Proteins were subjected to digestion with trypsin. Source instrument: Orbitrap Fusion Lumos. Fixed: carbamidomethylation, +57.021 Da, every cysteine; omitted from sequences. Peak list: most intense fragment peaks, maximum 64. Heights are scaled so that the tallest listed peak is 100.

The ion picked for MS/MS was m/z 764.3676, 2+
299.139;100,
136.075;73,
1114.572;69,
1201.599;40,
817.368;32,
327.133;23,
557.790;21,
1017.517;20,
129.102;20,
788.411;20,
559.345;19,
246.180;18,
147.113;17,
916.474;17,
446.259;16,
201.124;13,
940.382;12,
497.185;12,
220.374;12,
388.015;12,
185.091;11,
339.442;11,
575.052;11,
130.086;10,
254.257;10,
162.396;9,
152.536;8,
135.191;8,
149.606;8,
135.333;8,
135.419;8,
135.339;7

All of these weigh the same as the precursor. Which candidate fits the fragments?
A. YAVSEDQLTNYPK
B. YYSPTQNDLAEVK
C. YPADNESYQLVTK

Answer: B

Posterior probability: 99%
Labelled peaks: 129.102 -> y1-18, 130.086 -> y1-17, 136.075 -> imm Y, 147.113 -> y1, 185.091 -> internal-SP, 246.180 -> y2, 299.139 -> a2, 327.133 -> b2, 446.259 -> y4, 557.790 -> y10^2, 559.345 -> y5, 788.411 -> y7, 916.474 -> y8, 1017.517 -> y9, 1114.572 -> y10, 1201.599 -> y11